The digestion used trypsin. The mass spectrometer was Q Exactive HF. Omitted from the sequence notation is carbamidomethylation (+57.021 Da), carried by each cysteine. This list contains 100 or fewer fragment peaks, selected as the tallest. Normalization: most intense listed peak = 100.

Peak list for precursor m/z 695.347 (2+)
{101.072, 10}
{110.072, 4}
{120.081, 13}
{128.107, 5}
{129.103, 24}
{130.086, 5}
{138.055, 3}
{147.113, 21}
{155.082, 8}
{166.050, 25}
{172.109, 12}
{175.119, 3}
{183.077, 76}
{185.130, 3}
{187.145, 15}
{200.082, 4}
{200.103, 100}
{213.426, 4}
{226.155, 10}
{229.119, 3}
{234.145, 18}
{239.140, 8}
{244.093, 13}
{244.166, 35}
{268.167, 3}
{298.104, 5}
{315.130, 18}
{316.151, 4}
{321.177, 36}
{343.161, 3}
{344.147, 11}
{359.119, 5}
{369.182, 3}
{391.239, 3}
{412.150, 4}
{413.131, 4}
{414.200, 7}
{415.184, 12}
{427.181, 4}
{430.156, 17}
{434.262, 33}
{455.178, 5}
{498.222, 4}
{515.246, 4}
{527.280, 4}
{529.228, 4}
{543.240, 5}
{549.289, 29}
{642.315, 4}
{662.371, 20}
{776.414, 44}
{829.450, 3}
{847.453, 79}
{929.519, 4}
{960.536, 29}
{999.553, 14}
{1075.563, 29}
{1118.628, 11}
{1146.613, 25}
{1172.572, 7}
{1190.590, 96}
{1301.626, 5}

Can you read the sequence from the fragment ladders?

The precursor at m/z 695.347 with charge 2+ has a neutral mass of 1388.679 Da.

y series, read from the C-terminus, starting from water plus a proton (19.018):
y1 147.113: +128.095 = K
y2 234.145: +87.032 = S
y3 321.177: +87.032 = S
y4 434.262: +113.085 = L/I
y5 549.289: +115.027 = D
y6 662.371: +113.082 = L/I
y7 776.414: +114.043 = N
y8 847.453: +71.039 = A
y9 960.536: +113.083 = L/I
y10 1075.563: +115.027 = D
y11 1190.590: +115.027 = D
Subtracting the last y ion from MH+: 199.10 = a gap, perhaps A + Q

With a proton (1.007) as the starting point, the b ladder from the N-terminus reads:
b2 200.103: +199.096 = a gap, perhaps A + Q
b3 315.130: +115.027 = D
b4 430.156: +115.026 = D
b5 543.240: +113.084 = L/I

The steps fix <199.096>DDLANLDLSSK, where a mass stands for residues that they leave open. Mass does not tell L from I, so L stands for either.

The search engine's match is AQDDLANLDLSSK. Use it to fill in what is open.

Gap 199.096 -> AQ (199.096)
Calculated mass 1388.678 Da; observed 1388.679 Da.

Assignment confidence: secure
Assignments:
101.072	Q immonium
129.103	y1-H2O
130.086	y1-NH3
147.113	y1
172.109	a2
183.077	b2-NH3
185.130	int LA
200.103	b2
229.119	int DL
234.145	y2
244.093	int QD
298.104	b3-NH3
315.130	b3
316.151	int DLS
321.177	y3
343.161	int NLD
344.147	int DDL
359.119	int QDD
412.150	b4-H2O
413.131	b4-NH3
414.200	int DLAN
415.184	int DDLA
430.156	b4
434.262	y4
515.246	a5
543.240	b5
549.289	y5
662.371	y6
776.414	y7
847.453	y8
960.536	y9
1075.563	y10
1172.572	y11-H2O
1190.590	y11
1301.626	y12-NH3